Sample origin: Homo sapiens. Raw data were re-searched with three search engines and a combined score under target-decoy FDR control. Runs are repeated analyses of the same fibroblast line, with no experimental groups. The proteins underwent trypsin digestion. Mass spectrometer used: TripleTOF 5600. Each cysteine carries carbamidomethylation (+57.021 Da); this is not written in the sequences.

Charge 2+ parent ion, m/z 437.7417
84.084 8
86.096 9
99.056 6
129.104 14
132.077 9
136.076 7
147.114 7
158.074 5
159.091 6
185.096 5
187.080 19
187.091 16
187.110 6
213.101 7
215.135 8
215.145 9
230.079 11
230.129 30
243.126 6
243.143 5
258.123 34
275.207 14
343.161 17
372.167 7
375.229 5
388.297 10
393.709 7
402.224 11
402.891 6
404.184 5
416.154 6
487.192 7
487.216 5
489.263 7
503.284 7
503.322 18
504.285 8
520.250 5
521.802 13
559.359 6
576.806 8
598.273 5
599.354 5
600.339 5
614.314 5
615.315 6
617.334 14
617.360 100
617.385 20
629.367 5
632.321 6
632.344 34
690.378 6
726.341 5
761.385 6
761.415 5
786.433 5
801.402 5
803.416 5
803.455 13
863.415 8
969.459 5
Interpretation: AWNDIKK
Match confidence: very strong
Molecular formula: C40H63N11O11
Precursor error: -2.3 ppm
Cleavages seen: 6 of 6
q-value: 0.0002
Taxon: Homo sapiens
Precursor neutral mass: 873.469 Da
Order taken from the database: none
Peak annotations: y1 at 147.114, y2 at 275.207, y3 at 388.297, y4 at 503.322, y5 at 617.360, y6 at 803.455, y6++ at 402.224, b2 at 258.123, b3 at 372.167, b4 at 487.192, y1-H2O at 129.104, y5-H2O at 599.354, y5-NH3 at 600.339, y6-NH3++ at 393.709, a2 at 230.129, int(ND) at 230.079, int(NDI) at 343.161, int(WND) at 416.154, Imm-L/I at 86.096, Imm-W at 159.091